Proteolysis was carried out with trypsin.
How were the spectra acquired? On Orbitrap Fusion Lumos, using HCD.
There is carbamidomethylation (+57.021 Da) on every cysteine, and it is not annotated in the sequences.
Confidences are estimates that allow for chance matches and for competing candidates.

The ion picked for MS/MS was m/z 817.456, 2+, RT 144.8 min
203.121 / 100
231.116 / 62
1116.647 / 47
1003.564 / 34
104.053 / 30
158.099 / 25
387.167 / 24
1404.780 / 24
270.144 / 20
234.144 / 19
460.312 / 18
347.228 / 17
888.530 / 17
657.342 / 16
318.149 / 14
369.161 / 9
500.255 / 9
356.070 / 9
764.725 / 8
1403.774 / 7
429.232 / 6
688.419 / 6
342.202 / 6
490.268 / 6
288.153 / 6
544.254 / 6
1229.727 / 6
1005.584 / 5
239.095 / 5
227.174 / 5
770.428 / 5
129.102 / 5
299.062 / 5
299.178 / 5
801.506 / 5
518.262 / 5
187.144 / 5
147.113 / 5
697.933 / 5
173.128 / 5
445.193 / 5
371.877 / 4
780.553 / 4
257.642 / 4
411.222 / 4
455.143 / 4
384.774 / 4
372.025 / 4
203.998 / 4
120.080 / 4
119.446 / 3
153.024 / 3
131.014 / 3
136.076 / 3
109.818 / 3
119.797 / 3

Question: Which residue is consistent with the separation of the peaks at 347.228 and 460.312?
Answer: Here the gap is 113.084, a match for leucine or isoleucine (L/I) with its residue mass of 113.084.

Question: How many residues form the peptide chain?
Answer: 15 residues.

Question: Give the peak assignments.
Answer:
y1	147.113
y2	234.144
y3	347.228
y4	460.312
y6	688.419
y7	801.506
y8	888.530
y9	1003.564
y10	1116.647
y11	1229.727
b2	231.116
b3	318.149
b5	518.262
y1-H2O	129.102
b4-H2O	387.167
b5-H2O	500.255
a2	203.121
a5	490.268
int. II	227.174
int. SSI-H2O	270.144
int. SSI	288.153
int. IID	342.202
int. SIID	429.232
int. DSLE	445.193
imm. M	104.053

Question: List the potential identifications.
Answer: MVSSIIDSLEVILSK, 99%

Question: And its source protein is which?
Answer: Telomere-associated protein RIF1 (Rif1, Q6PR54), residues 136 to 150.

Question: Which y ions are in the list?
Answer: y1, y2, y3, y4, y6, y7, y8, y9, y10 and y11.

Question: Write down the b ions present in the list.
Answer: b2, b3 and b5.